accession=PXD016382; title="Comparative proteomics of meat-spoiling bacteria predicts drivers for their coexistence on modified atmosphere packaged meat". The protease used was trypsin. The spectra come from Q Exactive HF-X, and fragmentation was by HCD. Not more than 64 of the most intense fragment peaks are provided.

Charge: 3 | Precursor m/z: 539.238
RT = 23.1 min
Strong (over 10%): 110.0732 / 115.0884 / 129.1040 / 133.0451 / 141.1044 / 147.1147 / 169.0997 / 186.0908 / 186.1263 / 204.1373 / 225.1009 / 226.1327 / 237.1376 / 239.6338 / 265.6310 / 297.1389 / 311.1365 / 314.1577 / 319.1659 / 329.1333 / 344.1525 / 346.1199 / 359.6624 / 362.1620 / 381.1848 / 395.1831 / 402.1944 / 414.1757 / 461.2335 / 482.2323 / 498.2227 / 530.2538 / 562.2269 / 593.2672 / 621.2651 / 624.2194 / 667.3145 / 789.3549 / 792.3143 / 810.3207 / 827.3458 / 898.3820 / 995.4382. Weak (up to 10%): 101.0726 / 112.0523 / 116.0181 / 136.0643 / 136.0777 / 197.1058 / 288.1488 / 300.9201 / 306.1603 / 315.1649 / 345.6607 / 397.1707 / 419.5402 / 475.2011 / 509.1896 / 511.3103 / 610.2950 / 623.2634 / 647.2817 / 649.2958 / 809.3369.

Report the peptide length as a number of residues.
14 amino acid residues.

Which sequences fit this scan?
SHHVC(+57.02)PAC(+57.02)GQYDGK
Match confidence: 99%

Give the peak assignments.
147.1147 y1, 204.1373 y2, 319.1659 y3, 482.2323 y4, 610.2950 y5, 667.3145 y6, 827.3458 y7, 414.1757 y7²⁺, 898.3820 y8, 995.4382 y9, 498.2227 y9²⁺, 225.1009 b2, 362.1620 b3, 461.2335 b4, 621.2651 b5, 311.1365 b5²⁺, 359.6624 b6²⁺, 789.3549 b7, 395.1831 b7²⁺, 475.2011 b8²⁺, 129.1040 y1-H2O, 186.1263 y2-H2O, 593.2672 y5-NH3, 297.1389 y5-NH3²⁺, 649.2958 y6-H2O, 809.3369 y7-H2O, 810.3207 y7-NH3, 344.1525 b3-H2O, 197.1058 a2, 141.1044 internal-PA-CO, 169.0997 internal-PA, 186.0908 internal-GQ, 237.1376 internal-HV, 329.1333 internal-C(+57.02)PA, 346.1199 internal-C(+57.02)GQ, 397.1707 internal-HVC(+57.02), 509.1896 internal-C(+57.02)GQY, 101.0726 imm Q, 110.0732 imm H, 133.0451 imm C(cam), 136.0777 imm Y

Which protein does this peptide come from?
Large ribosomal subunit protein bL32 (rpmF, A0A2R8A1C0, Carnobacterium divergens), residues 39 to 52; number of other genes with the same peptide: 1.

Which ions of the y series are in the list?
y1, y2, y3, y4, y5, y6, y7, y8 and y9.

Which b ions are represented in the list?
b2, b3, b4, b5, b6, b7 and b8.